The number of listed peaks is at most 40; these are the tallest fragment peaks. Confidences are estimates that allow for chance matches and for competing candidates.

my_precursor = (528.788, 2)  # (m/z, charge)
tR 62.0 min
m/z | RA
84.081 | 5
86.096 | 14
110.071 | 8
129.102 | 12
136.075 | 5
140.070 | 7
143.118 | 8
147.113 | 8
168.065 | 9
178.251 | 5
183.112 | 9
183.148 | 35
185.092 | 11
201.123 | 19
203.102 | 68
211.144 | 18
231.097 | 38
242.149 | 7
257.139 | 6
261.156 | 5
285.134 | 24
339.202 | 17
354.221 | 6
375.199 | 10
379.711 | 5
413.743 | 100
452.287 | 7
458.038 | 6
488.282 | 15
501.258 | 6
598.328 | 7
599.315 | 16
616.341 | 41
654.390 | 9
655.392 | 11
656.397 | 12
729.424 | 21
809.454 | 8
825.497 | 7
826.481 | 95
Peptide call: TEPIQLNNK
Confidence: very strong, 99%
Other possibilities: none in contention
Assignments: K-NH3 immonium 84.08; L/I immonium 86.10; y1-H2O 129.10; y1 147.11; internal PI-CO 183.15; a2 203.10; internal PI 211.14; b2 231.10; internal IQ 242.15; y2 261.16; internal PIQ 339.20; y3 375.20; y7++ 413.74; internal PIQL 452.29; y4 488.28; y5-NH3 599.32; y5 616.34; y6 729.42; y7-NH3 809.45; y7 826.48

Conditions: Recorded for this sample: organism: Saccharomyces cerevisiae. Proteins were cut into peptides with trypsin. Precursors were fragmented using HCD.